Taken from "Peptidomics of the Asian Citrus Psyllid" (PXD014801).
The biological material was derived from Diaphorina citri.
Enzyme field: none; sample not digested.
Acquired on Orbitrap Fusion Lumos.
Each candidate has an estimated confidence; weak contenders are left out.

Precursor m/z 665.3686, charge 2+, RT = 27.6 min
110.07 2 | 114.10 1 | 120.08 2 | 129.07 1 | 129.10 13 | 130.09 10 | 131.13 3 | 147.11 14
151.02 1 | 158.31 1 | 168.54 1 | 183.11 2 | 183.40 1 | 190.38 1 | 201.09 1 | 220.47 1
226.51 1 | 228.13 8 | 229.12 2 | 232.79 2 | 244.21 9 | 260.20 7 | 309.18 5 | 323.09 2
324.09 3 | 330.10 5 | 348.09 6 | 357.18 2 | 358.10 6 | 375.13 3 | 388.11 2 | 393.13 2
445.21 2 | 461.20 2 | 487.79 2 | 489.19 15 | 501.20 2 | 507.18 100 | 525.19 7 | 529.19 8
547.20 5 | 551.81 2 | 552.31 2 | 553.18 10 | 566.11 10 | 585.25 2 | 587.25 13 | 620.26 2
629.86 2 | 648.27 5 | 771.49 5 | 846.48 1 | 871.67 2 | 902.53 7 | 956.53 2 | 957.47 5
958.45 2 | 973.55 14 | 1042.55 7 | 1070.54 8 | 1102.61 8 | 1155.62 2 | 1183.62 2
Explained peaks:
147.11 y1 +K
260.20 y2 +L
771.49 y7
902.53 y8 +M
973.55 y9 +A
1102.61 y10 +E
551.81 y10^2
629.86 y12^2 +GV
129.07 b2 +AG
228.13 b3 +V
357.18 b4 +E
957.47 b10
1070.54 b11 +L
1183.62 b12 +L
129.10 y1-18
130.09 y1-17
956.53 y9-17
1042.55 a11
552.31 y10^2 13C
ID: AGVEAMARNGLLK
Chance of being right: 0.99
Close rivals: n/a
Chemical formula: C56H100N18O17S; Calculated mass: 1328.7235 Da; Precursor error: -0.6 ppm; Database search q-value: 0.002; Order not shown by the fragments: A7-G10